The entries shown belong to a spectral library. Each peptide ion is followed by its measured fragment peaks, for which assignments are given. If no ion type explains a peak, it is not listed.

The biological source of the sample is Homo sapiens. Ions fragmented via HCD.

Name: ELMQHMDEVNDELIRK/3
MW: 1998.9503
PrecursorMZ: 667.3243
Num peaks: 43
129.102 11 y1-H2O
147.113 8 y1
215.139 62 a2
217.082 34 int(DE-CO)
225.124 13 b2-H2O
230.077 12 int(ND)
243.134 32 b2
245.077 58 int(DE)
260.106 14 int(MQ)
303.213 17 y2
320.712 9 y5-H2O 2+
329.147 8 int(VND)
329.717 12 y5 2+
356.163 19 b3-H2O
358.161 25 int(DEL)
416.298 26 y3
444.251 17 y7 2+
493.785 14 y8 2+
529.383 42 y4
558.304 11 y9 2+
586.614 8 y14 3+
621.278 15 b5-H2O
658.426 41 y5
661.321 100 parent-H2O 3+
681.337 16 y11 2+
741.364 8 y12-NH3 2+
749.868 32 y12 2+
752.325 11 b6-H2O
773.449 39 y6
805.385 16 y13-NH3 2+
813.895 10 y13 2+
867.346 21 b7-H2O
868.338 13 b7-NH3
870.472 16 y7-NH3
870.906 8 y14-NH3 2+
879.421 28 y14 2+
879.916 40 y14 2+ 13C
885.361 8 b7
887.496 49 y7
996.388 51 b8-H2O
1014.396 20 b8
1095.459 12 b9-H2O
1113.471 9 b9
Conf.: near certain